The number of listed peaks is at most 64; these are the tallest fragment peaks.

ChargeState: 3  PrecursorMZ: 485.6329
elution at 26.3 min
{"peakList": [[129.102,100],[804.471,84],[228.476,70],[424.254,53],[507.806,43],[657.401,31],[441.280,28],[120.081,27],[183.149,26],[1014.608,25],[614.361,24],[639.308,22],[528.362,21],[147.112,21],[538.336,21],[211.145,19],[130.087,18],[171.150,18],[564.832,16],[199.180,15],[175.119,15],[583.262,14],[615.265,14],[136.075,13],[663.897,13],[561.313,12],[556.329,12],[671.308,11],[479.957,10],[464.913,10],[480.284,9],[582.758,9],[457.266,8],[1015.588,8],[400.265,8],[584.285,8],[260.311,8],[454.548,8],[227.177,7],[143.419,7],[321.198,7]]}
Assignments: 120.081 = Imm-F; 129.102 = y1-H2O; 130.087 = y1-NH3; 147.112 = y1; 211.145 = b2-NH3; 400.265 = y3; 424.254 = b4-NH3; 441.280 = b4; 479.957 = parent-NH3^3+; 507.806 = y8^2+; 528.362 = y4; 538.336 = b5; 561.313 = internal-FEKR; 564.832 = y9^2+; 614.361 = y10^2+; 657.401 = y5; 663.897 = y11^2+; 804.471 = y6; 1014.608 = y8
Hits:
* KVVNPLFEKRPK (confidence 0.99)
Elemental formula: C68H115N19O16; Precursor mass error: -0.0 ppm; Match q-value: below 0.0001; Precursor neutral mass: 1453.877 Da

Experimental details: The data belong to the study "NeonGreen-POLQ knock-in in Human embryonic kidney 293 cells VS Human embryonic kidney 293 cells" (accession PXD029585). organism=Homo sapiens. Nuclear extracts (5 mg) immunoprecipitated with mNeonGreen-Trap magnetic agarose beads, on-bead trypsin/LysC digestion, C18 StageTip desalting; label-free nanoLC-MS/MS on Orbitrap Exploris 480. Sample details: strain: HEK-293T; material: nuclear extract; extract: mNeonGreen-Trap immunoprecipitation. Proteolysis: trypsin. Fragmentation by HCD; spectra measured on Orbitrap Exploris 480.